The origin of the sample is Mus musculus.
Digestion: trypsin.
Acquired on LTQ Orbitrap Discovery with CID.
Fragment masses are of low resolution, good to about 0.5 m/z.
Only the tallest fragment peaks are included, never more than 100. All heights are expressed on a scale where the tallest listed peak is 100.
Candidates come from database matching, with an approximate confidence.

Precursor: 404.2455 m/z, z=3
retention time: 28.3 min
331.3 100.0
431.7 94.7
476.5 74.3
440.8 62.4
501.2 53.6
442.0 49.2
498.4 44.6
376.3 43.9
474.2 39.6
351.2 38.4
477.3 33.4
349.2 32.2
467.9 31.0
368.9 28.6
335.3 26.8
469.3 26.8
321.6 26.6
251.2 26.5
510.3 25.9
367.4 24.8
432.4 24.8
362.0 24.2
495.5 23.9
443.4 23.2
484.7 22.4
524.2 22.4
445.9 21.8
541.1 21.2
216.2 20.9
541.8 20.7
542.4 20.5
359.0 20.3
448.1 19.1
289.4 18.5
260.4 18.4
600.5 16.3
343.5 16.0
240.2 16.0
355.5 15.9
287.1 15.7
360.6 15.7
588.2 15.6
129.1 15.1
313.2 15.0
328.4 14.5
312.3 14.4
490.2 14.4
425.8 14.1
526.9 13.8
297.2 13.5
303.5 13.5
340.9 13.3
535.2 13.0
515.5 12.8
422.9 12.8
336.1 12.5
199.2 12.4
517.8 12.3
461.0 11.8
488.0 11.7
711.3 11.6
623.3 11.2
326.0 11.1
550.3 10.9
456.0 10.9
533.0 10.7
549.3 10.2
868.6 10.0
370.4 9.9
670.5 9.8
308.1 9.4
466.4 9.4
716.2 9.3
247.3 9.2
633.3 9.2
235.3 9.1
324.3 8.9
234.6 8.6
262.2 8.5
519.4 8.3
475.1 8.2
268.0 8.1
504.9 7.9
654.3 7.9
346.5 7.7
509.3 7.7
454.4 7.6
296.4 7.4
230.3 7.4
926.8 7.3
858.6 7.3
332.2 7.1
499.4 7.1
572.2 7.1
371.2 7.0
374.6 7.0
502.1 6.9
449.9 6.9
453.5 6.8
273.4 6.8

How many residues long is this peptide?
It contains 10 residues.

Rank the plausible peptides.
  SKDEKILHIK (prob. 99%)

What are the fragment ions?
260.4 y2, 510.3 y4, 312.3 y5^2, 376.3 y6^2, 440.8 y7^2, 498.4 y8^2, 216.2 b2, 331.3 b3, 588.2 b5, 351.2 b6^2, 476.5 b8^2, 533.0 b9^2, 313.2 b3-H2O, 199.2 b2-NH3 or y3^2

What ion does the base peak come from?
Peak at m/z 331.3, assigned b3: the first 3 residues (SKD), charge 1+.

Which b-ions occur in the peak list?
b2, b3, b5, b6, b8 and b9.

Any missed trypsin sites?
2 skipped, after K2 and K5.